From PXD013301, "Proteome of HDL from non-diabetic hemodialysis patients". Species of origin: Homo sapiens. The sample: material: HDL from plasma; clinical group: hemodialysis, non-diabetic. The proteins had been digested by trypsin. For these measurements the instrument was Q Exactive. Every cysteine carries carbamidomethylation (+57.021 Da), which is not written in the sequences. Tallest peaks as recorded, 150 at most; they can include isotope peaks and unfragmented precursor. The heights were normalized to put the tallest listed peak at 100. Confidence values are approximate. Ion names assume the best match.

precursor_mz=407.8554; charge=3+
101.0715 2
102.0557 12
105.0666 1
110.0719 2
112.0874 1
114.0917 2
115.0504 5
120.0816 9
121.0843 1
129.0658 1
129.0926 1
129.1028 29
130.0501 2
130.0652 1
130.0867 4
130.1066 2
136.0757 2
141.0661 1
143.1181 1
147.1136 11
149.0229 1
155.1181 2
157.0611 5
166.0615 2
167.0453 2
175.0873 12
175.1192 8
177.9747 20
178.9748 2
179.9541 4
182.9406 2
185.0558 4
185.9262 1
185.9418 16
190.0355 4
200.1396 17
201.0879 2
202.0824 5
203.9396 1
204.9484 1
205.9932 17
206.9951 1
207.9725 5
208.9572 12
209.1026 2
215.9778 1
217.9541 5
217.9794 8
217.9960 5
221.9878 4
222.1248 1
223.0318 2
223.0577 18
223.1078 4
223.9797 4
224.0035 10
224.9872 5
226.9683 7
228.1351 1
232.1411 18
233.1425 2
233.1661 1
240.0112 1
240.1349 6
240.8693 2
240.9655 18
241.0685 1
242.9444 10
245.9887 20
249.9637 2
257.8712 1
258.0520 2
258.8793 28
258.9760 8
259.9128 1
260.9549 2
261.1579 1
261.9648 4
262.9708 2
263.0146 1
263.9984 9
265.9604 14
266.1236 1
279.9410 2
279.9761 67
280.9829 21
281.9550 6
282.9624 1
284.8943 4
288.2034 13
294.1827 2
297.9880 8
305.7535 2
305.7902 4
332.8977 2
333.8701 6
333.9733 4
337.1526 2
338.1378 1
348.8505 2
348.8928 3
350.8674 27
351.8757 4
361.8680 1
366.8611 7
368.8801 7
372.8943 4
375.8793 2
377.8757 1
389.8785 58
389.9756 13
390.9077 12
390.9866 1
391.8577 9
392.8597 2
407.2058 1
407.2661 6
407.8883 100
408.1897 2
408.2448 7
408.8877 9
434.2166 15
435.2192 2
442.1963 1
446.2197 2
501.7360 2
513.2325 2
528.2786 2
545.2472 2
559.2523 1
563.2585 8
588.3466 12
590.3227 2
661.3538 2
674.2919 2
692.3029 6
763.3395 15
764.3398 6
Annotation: y1 = 175.12, y2 = 232.14, y3 = 434.22, y4 = 563.26, y5 = 692.30, y6 = 763.34, y7^2 = 446.22, b2 = 202.08, y4-H2O = 545.25, y5-H2O = 674.29, y5-NH3^2 = 338.14, y8-H2O^2 = 501.74, y9-NH3^2 = 559.25, b2-NH3 = 185.06, b4-NH3 = 442.20, b5-NH3 = 513.23, E immonium = 102.06, R-NH3 immonium = 112.09, y2 iso1 = 233.14, y3 iso1 = 435.22, y6 iso1 = 764.34
Peptide: SNEKAEEW(ox)GR (prob. 0.40); else anything else (prob. 0.60)